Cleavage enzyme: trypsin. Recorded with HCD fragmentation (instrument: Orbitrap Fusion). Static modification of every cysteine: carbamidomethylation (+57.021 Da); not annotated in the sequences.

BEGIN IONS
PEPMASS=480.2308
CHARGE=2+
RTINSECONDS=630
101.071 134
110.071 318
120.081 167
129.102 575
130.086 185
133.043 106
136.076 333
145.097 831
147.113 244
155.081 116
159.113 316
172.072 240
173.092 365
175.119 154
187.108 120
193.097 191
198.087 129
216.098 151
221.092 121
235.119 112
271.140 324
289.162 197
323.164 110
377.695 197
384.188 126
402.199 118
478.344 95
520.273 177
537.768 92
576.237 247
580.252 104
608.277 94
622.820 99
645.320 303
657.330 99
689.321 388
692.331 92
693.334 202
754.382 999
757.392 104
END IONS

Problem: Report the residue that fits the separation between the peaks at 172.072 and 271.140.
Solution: Observed 99.068, residue mass 99.068, matched to valine (V).

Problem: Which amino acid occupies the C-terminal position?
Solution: Arginine, written R.

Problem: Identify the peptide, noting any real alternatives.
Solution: NGVIGDDNR
Estimated confidence: 99%

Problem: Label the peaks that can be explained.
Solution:
175.119  y1
289.162  y2
576.237  y5
689.321  y6
172.072  b2
271.140  b3

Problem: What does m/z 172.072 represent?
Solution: m/z 172.072 is identified as b2, representing the first 2 residues (NG), charge 1+.

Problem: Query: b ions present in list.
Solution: b2 and b3.

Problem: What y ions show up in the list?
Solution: y1, y2, y5 and y6.